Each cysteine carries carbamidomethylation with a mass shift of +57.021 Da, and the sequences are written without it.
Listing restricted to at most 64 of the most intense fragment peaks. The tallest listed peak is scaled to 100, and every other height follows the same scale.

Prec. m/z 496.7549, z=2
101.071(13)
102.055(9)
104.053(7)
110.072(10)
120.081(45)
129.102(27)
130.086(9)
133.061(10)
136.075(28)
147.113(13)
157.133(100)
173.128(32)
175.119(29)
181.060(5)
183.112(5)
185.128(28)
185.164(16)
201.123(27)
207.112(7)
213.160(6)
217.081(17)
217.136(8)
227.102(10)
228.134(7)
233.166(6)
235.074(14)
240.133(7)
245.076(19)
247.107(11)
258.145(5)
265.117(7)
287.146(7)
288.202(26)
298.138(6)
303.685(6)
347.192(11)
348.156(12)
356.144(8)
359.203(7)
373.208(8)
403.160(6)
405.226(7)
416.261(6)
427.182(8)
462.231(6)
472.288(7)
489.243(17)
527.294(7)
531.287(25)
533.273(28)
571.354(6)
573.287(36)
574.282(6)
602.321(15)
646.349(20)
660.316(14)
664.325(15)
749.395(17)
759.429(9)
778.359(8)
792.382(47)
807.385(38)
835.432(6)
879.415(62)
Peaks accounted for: 175.119 -> y(1)+ +R | 405.226 -> y(3)+ +VM | 664.325 -> y(5)+ +MQ | 792.382 -> y(7)+ +GA | 879.415 -> y(8)+ +S | 201.123 -> b(2)+ +IS | 258.145 -> b(3)+ +G | 183.112 -> b(2)-H2O+ | 240.133 -> b(3)-H2O+ | 173.128 -> a(2)+ | 101.071 -> imm(Q) | 104.053 -> imm(M)
Candidate: ISGAMQVMR
Est. probability: 0.99
Mods: none
Precursor error: +0.9 ppm
Bonds covered: 6 of 8
Observed mass: 991.495 Da
Residues the ladder does not order: M5-Q6, V7-M8

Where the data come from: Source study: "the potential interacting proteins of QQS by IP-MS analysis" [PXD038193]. The sample material stems from Arabidopsis thaliana. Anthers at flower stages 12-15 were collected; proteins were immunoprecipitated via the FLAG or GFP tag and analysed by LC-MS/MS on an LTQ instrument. Experimental condition: material: anthers; time: flower stage 12-15; genotype: wild type; extract: anti-FLAG immunoprecipitation. The peptides result from digestion with trypsin. The fragmentation method was HCD, and the measurements were made on LTQ.